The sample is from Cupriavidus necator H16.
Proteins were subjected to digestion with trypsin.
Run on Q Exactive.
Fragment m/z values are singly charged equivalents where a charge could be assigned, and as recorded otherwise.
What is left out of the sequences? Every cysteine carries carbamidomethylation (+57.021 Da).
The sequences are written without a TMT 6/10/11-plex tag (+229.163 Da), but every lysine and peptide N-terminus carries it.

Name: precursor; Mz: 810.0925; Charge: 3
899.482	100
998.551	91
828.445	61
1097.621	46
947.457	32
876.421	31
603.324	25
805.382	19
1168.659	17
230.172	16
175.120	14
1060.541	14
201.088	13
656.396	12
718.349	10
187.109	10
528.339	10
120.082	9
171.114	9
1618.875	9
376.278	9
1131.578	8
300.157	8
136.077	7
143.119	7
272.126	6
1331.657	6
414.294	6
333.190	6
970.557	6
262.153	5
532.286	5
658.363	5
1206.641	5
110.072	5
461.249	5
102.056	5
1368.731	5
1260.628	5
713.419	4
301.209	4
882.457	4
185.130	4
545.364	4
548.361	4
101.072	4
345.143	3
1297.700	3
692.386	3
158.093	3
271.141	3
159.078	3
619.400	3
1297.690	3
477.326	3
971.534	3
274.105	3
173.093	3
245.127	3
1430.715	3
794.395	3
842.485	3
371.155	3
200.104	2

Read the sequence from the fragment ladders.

Neutral precursor mass: 2427.256 Da, from m/z 810.0925 at charge 3+.

The y series goes from the C-terminus, and its starting value is water plus a proton (19.018):
y1 175.120: +156.102 = R
y2 262.153: +87.033 = S
y3 333.190: +71.037 = A
y4 461.249: +128.059 = Q
y5 532.286: +71.037 = A
y6 603.324: +71.038 = A
y7 718.349: +115.025 = D
y8 805.382: +87.033 = S
y9 876.421: +71.039 = A
y10 947.457: +71.036 = A
y11 1060.541: +113.084 = L/I
y12 1131.578: +71.037 = A
y13 1260.628: +129.050 = E
y14 1331.657: +71.029 = A
Mass difference, last y ion to MH+: 1096.61 = unidentified residues

b ladder, starting at 1.007 for a proton, read from the N-terminus:
b1 301.209: +300.202 = A with the terminal +229.16
b2 414.294: +113.085 = L/I
b3 528.339: +114.045 = N
b4 656.396: +128.057 = Q
b5 713.419: +57.023 = G
b6 828.445: +115.026 = D
b7 899.482: +71.037 = A
b8 998.551: +99.069 = V
b9 1097.621: +99.070 = V
b10 1168.659: +71.038 = A
b11 1297.700: +129.041 = E
b12 1368.731: +71.031 = A

Spectrum assigned to ALNQGDAVVAEALAASDAAQASR (calc. 2427.256 Da). Caveat: nothing in these steps tells L from I.

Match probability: 0.99
Labelled peaks:
899.482 b7
998.551 b8
828.445 b6
1097.621 b9
947.457 y10
876.421 y9
603.324 y6
805.382 y8
1168.659 b10
230.172 cleaved tag
175.120 y1
1060.541 y11
201.088 int. AE
656.396 b4
718.349 y7
528.339 b3
171.114 int. AV
1131.578 y12
300.157 int. VAE
143.119 int. AV-CO
272.126 int. AEA
1331.657 y14
414.294 b2
333.190 y3
970.557 a8
262.153 y2
532.286 y5
461.249 y4
102.056 immonium E
1368.731 b12
1260.628 y13
713.419 b5
301.209 b1
882.457 b7-NH3
185.130 int. AL
101.072 immonium Q
345.143 int. AASD
1297.700 b11
158.093 y1-NH3
271.141 int. AAQ
159.078 int. AS
274.105 int. ASD
173.093 int. AE-CO
245.127 y2-NH3
200.104 int. AQ